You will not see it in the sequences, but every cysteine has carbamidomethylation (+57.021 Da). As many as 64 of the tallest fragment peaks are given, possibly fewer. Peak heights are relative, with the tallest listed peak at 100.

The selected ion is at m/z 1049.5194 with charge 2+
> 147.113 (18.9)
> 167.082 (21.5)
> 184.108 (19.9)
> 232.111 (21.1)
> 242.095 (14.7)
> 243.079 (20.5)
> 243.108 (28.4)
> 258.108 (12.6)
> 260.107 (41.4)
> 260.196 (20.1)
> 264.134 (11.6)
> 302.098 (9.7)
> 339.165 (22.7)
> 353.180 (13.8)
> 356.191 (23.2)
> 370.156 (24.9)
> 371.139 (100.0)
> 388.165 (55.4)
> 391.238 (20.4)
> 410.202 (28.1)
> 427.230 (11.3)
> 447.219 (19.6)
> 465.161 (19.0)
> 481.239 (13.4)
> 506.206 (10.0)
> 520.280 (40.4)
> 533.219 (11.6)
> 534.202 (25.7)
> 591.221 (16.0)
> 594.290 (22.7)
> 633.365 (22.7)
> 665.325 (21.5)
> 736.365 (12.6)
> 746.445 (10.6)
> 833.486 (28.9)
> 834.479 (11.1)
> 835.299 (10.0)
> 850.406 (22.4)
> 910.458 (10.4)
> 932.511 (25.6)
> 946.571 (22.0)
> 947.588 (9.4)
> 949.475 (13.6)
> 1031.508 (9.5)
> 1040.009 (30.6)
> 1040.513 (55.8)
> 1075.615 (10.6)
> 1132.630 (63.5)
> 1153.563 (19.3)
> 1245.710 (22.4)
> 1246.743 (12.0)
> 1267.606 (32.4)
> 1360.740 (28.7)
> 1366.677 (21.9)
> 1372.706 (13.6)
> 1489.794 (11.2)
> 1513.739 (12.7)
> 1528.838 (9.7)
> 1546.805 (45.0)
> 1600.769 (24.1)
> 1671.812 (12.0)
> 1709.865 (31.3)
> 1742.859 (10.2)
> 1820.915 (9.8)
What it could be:
1. QNLAASFVNGFVNAAFGQDK | 0.99
Chemical formula: C94H140N26O29
Calculated monoisotopic mass: 2097.0280 Da
Explained intensity: 31%
Cleavages seen: 15 of 19
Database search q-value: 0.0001
Measured neutral mass: 2097.024 Da
Assigned peaks: y1 at 147.113, y4 at 447.219, y5 at 594.290, y6 at 665.325, y7 at 736.365, y8 at 850.406, y9 at 949.475, y11 at 1153.563, y12 at 1267.606, y13 at 1366.677, y14 at 1513.739, y15 at 1600.769, y16 at 1671.812, y17 at 1742.859, b2 at 243.108, b3 at 356.191, b4 at 427.230, b3-NH3 at 339.165, b4-NH3 at 410.202, b5-NH3 at 481.239, prec-H2O^2 at 1040.513
Probably mixed in: QMQYGEDLGELSLIEMLK, charge 2, m/z 1049.02; its peaks: b2 at 260.107, y2 at 260.196, b3 at 388.165, y3 at 391.238, y4 at 520.280, y5 at 633.365, y6 at 746.445, y10 at 1132.630, y11 at 1245.710, y12 at 1360.740, y14 at 1546.805, y15 at 1709.865

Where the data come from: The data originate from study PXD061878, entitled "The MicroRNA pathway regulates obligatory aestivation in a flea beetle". Sampled organism(s): Psylliodes chrysocephalus. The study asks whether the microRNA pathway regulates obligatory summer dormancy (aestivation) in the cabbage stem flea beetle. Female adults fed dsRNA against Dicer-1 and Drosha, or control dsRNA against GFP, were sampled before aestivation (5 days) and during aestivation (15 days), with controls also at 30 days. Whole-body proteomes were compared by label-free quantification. Sample details: material: whole body, adult females (pool of 4). Enzyme: trypsin. Instrument used: Q Exactive. Fragmentation used: HCD.